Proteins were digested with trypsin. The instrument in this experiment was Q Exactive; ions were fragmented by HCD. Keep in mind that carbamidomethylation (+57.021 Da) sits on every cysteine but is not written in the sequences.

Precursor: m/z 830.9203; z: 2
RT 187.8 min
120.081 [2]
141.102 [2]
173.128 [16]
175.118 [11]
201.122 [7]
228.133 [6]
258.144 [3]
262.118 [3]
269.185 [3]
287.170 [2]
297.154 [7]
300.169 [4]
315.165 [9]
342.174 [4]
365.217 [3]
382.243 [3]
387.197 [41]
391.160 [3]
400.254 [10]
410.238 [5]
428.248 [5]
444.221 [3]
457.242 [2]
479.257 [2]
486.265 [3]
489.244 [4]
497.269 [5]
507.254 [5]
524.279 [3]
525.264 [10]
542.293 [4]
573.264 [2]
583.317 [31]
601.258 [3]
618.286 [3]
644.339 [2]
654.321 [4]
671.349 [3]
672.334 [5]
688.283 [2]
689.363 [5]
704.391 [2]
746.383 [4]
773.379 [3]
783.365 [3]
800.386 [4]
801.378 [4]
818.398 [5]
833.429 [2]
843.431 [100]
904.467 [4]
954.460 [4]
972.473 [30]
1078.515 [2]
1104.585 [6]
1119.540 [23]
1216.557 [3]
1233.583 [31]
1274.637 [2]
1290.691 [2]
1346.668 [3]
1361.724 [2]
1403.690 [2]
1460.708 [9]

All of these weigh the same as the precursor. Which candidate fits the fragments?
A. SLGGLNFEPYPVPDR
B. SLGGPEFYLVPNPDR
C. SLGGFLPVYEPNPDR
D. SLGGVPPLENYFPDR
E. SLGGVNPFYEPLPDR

SLGGLNFEPYPVPDR, candidate A.

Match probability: 99%
Annotated peaks: 175.118 [y1], 387.197 [y3], 486.265 [y4], 583.317 [y5], 746.383 [y6], 843.431 [y7], 972.473 [y8], 1119.540 [y9], 1233.583 [y10], 1346.668 [y11], 1403.690 [y12], 1460.708 [y13], 201.122 [b2], 258.144 [b3], 315.165 [b4], 428.248 [b5], 542.293 [b6], 689.363 [b7], 818.398 [b8], 1078.515 [b10], 1274.637 [b12], 954.460 [y8-18], 1216.557 [y10-17], 297.154 [b4-18], 410.238 [b5-18], 524.279 [b6-18], 525.264 [b6-17], 671.349 [b7-18], 672.334 [b7-17], 800.386 [b8-18], 801.378 [b8-17], 173.128 [a2], 287.170 [a4], 400.254 [a5], 228.133 [internal-LN], 262.118 [internal-NF], 342.174 [internal-GGLN], 391.160 [internal-NFE], 457.242 [internal-PYPV], 120.081 [imm F]